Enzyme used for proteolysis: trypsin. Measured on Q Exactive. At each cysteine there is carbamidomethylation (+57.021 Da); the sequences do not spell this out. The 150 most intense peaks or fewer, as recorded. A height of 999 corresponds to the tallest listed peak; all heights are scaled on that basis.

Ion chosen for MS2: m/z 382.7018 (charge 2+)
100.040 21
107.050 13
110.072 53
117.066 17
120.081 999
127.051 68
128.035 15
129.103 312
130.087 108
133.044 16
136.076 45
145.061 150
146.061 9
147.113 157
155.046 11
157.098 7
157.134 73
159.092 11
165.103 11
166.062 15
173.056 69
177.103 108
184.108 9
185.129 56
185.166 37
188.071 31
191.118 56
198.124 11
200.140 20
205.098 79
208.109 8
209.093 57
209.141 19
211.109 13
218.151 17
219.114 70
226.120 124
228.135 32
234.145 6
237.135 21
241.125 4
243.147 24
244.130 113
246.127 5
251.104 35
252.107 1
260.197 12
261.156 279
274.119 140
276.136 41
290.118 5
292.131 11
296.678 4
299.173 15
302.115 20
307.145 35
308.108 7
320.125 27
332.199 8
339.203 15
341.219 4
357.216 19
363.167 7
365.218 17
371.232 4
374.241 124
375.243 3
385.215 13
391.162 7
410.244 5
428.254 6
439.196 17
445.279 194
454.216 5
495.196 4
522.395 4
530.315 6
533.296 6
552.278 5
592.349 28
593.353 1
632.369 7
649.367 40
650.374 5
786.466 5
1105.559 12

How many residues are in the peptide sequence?
Number of residues: 7.

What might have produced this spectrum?
N(+0.98)GFALNK [firm]

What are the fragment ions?
120.081 immonium F, 129.103 y_1-18, 130.087 y_1-17, 145.061 a_2, 147.113 y_1, 155.046 b_2-18, 157.134 int AL-28, 173.056 b_2, 177.103 int GF-28, 185.129 int AL, 191.118 int FA-28, 200.140 int LN-28, 205.098 int GF, 219.114 int FA, 228.135 int LN, 243.147 y_2-18, 244.130 y_2-17, 261.156 y_2, 276.136 int GFA, 292.131 a_3, 296.678 y_5(2+), 299.173 int ALN, 302.115 b_3-18, 320.125 b_3, 332.199 int FAL, 357.216 y_3-17, 363.167 a_4, 374.241 y_3, 375.243 y_3 M+1, 391.162 b_4, 428.254 y_4-17, 445.279 y_4, 592.349 y_5, 593.353 y_5 M+1, 649.367 y_6, 650.374 y_6 M+1

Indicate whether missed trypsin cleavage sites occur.
No, none.

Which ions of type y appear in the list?
y1, y2, y3, y4, y5 and y6.

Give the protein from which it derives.
pyridoxal kinase (HMPREF9195_00543, A0AA87THB8, Treponema medium), residues 248 to 254.